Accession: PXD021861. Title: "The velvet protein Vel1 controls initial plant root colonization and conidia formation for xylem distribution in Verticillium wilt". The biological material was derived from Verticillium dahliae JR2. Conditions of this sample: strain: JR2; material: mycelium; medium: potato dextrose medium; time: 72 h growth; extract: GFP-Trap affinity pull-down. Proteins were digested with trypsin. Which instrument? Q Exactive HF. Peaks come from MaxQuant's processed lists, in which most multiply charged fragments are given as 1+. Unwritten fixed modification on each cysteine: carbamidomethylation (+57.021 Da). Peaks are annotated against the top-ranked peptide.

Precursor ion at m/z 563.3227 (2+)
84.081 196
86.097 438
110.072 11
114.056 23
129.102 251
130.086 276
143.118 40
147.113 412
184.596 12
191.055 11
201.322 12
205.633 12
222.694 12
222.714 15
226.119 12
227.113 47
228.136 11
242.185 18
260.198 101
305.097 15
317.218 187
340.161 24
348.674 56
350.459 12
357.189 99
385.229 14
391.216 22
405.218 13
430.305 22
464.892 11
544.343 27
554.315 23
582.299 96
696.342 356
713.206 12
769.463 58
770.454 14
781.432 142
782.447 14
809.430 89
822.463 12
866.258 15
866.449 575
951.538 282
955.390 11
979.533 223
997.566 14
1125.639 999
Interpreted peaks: 147.113 = y1, 260.198 = y2, 317.218 = y3, 430.305 = y4, 544.343 = y5, 769.463 = y7, 385.229 = y7^2, 114.056 = b1, 357.189 = b3, 582.299 = b5, 696.342 = b6, 348.674 = b6^2, 809.430 = b7, 405.218 = b7^2, 866.449 = b8, 979.533 = b9, 129.102 = y1-H2O, 130.086 = y1-NH3, 242.185 = y2-H2O, 340.161 = b3-NH3, 781.432 = a7, 951.538 = a9, 554.315 = parent-H2O^2, 1125.639 = parent, 226.119 = int(PQ), 228.136 = int(NI), 84.081 = immonium K-NH3, 86.097 = immonium L/I
Match: [+42.0106]-ASRPQNIGIK, probability 0.99
Modifications: acetylation on the N-terminus
Formula: C48H84N16O15
Calculated mass: 1124.6302 Da
Bonds covered: 7 of 9
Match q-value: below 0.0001
Precursor neutral mass: 1124.631 Da